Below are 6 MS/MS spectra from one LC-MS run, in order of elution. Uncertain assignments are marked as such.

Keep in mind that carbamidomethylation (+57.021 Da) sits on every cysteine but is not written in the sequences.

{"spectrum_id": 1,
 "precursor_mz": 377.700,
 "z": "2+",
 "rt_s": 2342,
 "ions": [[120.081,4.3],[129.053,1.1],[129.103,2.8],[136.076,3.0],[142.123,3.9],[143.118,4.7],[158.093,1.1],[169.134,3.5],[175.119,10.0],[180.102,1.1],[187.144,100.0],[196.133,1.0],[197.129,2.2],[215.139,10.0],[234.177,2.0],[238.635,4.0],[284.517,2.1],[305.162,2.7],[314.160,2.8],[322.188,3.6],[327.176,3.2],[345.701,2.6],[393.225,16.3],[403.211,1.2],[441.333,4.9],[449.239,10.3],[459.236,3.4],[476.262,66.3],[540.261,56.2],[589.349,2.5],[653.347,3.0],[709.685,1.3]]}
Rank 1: TIM[+15.9949]AFR
Reliability: 99%
Labelled peaks: 120.08 = immonium F, 158.09 = y1-NH3, 175.12 = y1, 187.14 = a2, 197.13 = b2-H2O, 215.14 = b2, 305.16 = y2-NH3, 322.19 = y2, 327.18 = y5²⁺, 345.70 = precursor-CH4SO²⁺, 393.23 = y3, 476.26 = y4-CH4SO, 540.26 = y4, 589.35 = y5-CH4SO, 653.35 = y5

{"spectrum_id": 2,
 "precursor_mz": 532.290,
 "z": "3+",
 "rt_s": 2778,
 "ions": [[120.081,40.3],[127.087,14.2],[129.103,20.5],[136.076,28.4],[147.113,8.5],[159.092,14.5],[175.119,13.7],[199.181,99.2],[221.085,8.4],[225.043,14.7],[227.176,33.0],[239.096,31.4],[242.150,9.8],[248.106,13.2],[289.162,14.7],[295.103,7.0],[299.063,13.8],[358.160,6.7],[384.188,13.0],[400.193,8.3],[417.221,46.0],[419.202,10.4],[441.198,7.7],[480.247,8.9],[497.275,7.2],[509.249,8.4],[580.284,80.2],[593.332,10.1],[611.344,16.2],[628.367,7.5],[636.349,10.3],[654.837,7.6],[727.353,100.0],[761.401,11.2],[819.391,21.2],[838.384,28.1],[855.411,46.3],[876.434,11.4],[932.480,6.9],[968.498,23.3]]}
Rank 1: [+42.0106]-LLETKLQFYQNR
Reliability: 90%
Lower-ranked matches: LLETK[+42.0106]LQFYQNR - 5%
The doubt is over which residue is modified.
Labelled peaks for the first candidate: 120.08 = immonium F, 136.08 = immonium Y, 175.12 = y1, 242.15 = int. LQ, 289.16 = y2, 400.19 = y3-NH3, 417.22 = y3, 580.28 = y4, 654.84 = y10-H2O²⁺, 727.35 = y5, 838.38 = y6-NH3, 855.41 = y6, 968.50 = y7

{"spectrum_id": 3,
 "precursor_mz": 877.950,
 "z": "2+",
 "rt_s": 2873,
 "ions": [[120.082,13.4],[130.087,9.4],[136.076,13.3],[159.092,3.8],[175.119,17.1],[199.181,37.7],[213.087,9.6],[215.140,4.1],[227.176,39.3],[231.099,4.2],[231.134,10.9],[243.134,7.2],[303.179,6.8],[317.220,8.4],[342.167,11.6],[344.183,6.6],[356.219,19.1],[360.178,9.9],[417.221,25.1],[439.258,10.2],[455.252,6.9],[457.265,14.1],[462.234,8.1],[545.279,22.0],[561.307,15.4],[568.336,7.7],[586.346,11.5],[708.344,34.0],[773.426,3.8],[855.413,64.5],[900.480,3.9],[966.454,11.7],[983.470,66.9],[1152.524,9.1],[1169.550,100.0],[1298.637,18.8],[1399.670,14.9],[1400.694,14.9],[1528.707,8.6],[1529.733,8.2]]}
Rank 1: LLETKWQFYQNQR as its M+1 isotope
Reliability: 55%
Lower-ranked matches: LLETKWQ[+0.9840]FYQNQR - 35%
The extra dalton could be deamidation or an isotope peak.
Labelled peaks for the first candidate: 120.08 = immonium F, 136.08 = immonium Y, 159.09 = immonium W, 175.12 = y1, 199.18 = a2, 213.09 = int. ET-H2O, 215.14 = int. LE-CO, 227.18 = b2, 231.10 = int. ET, 243.13 = int. LE, 303.18 = y2, 344.18 = int. LET, 356.22 = b3, 417.22 = y3, 439.26 = b4-H2O, 457.27 = b4, 545.28 = y4, 568.34 = b5-NH3, 708.34 = y5, 855.41 = y6, 983.47 = y7, 1152.52 = y8-NH3, 1169.55 = y8

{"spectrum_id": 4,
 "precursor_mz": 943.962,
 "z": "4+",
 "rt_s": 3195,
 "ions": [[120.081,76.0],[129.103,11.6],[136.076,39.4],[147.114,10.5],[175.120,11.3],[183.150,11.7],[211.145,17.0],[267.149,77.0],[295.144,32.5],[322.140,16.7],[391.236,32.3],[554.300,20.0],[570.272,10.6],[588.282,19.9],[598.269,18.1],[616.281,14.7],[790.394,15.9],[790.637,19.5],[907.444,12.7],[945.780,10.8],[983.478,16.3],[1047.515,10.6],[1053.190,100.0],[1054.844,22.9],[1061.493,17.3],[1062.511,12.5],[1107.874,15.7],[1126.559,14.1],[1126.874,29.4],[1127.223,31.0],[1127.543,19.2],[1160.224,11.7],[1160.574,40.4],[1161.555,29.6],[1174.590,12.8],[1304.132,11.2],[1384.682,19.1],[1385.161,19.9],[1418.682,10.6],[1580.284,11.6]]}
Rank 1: FFTGYPLIDNYSYRGFYQKTHISYQEYPFK
Reliability: 90%
Labelled peaks: 120.08 = immonium F, 129.10 = y1-H2O, 136.08 = immonium Y, 147.11 = y1, 183.15 = int. PL-CO, 211.15 = int. PL, 267.15 = a2, 295.14 = b2, 322.14 = int. TGY, 391.24 = y3, 554.30 = y4, 570.27 = int. YSYR, 588.28 = a5, 598.27 = b5-H2O, 616.28 = b5, 907.44 = y14-H2O²⁺, 1053.19 = y25³⁺, 1061.49 = y8, 1126.56 = y27³⁺, 1160.22 = y28³⁺, 1174.59 = y9, 1418.68 = b12

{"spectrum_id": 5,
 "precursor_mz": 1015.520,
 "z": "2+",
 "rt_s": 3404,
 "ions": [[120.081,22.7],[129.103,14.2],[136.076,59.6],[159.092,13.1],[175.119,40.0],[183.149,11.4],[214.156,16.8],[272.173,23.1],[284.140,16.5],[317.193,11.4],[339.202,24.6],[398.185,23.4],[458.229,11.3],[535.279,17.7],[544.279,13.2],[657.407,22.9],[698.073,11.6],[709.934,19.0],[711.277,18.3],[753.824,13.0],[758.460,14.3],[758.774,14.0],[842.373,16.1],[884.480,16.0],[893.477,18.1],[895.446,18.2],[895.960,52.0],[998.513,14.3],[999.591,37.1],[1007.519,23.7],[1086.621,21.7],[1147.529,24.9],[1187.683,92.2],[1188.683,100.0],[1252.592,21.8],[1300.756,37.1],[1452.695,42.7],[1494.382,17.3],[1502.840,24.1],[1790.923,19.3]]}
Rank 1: EDPWN[+0.9840]SITSGALTGAVLAAR
Reliability: 80%
Lower-ranked matches: EDPWNSITSGALTGAVLAAR as its M+1 isotope - 20%
The extra dalton could be deamidation or an isotope peak.
Labelled peaks for the first candidate: 159.09 = immonium W, 175.12 = y1, 317.19 = y3, 657.41 = y7, 758.46 = y8, 884.48 = y18-H2O²⁺, 893.48 = y18²⁺, 999.59 = y11, 1086.62 = y12, 1187.68 = y13, 1188.68 = y13 iso1, 1300.76 = y14, 1502.84 = y16

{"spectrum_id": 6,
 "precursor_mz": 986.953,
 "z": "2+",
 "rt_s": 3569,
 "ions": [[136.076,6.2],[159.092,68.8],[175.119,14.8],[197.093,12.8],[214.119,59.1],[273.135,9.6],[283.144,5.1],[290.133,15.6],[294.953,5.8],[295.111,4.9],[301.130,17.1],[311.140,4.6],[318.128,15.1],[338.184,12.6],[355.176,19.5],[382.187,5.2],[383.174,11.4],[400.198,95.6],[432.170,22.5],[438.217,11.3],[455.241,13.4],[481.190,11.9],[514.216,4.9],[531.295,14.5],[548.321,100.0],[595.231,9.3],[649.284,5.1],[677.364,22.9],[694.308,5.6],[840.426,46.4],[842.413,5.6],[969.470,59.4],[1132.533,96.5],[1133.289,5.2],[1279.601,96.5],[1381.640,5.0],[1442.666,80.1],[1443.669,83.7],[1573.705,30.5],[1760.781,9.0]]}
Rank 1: VNWMYFYEYEPIYR
Reliability: 99%
Labelled peaks: 136.08 = immonium Y, 159.09 = immonium W, 175.12 = y1, 197.09 = b2-NH3, 214.12 = b2, 273.14 = int. NW-CO, 283.14 = int. YF-CO, 290.13 = int. WM-CO, 295.11 = int. MY, 301.13 = int. NW, 311.14 = int. YF, 318.13 = int. WM, 338.18 = y2, 382.19 = b3-H2O, 383.17 = b3-NH3, 400.20 = b3, 432.17 = int. NWM, 481.19 = int. WMY, 514.22 = b4-NH3, 531.30 = y4-NH3, 548.32 = y4, 595.23 = int. NWMY, 677.36 = y5, 694.31 = b5, 840.43 = y6, 969.47 = y7, 1132.53 = y8, 1279.60 = y9, 1442.67 = y10, 1443.67 = y10 iso1, 1573.71 = y11

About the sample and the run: Origin (species): Homo sapiens. Proteolysis: trypsin. Precursor fragmentation: HCD.